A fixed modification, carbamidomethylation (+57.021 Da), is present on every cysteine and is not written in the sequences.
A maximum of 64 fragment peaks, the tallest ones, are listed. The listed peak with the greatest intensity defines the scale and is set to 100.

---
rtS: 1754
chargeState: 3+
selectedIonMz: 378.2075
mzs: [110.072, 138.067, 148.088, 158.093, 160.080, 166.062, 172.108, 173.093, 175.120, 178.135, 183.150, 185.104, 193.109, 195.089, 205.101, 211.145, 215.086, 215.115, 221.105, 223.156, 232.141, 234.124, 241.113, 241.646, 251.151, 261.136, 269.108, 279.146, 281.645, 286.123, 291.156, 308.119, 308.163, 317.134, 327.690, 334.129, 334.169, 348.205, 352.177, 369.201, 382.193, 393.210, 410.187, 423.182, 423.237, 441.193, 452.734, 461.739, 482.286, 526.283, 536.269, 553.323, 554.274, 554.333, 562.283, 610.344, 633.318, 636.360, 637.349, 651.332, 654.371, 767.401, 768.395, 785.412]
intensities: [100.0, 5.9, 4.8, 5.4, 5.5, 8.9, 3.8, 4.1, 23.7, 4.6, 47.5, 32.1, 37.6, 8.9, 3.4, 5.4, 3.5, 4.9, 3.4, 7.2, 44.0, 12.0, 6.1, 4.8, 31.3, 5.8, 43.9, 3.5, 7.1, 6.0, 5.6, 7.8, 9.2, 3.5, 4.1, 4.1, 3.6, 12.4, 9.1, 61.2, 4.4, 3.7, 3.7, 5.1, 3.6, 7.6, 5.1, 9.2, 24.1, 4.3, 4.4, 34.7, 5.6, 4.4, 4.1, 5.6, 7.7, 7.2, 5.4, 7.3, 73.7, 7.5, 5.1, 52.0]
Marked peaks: y1 at 175.120; y2 at 232.141; y3 at 369.201; y3++ at 185.104; y4 at 482.286; y4++ at 241.646; y5 at 553.323; y6 at 654.371; y6++ at 327.690; y7 at 785.412; y7++ at 393.210; y8++ at 461.739; y8+++ at 308.163; b2 at 211.145; b3 at 348.205; b6 at 651.332; y1-NH3 at 158.093; y2-NH3 at 215.115; y3-NH3 at 352.177; y6-H2O at 636.360; y6-NH3 at 637.349; y7-H2O at 767.401; y8-H2O++ at 452.734; b5-H2O at 562.283; b5-H2O++ at 281.645; b6-H2O at 633.318; a2 at 183.150; int. TA at 173.093; int. HG at 195.089; int. LH-CO at 223.156; int. HM-CO at 241.113; int. LH at 251.151; int. HM at 269.108; int. LHM at 382.193; int. TALH at 423.237; int. HMTA at 441.193; imm(H) at 110.072
Best hit: PLHMTALHGR
Estimated confidence: 99%
Formula: C49H81N17O12S | Calculated monoisotopic mass: 1131.5971 Da | Error: +3.1 ppm | Intensity explained: 81% | Bond coverage: 8 of 9 | Species: Homo sapiens | Measured neutral mass: 1131.601 Da | Order not shown by the fragments: P1-L2

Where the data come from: The sample comes from Homo sapiens. The data were collected using HCD fragmentation.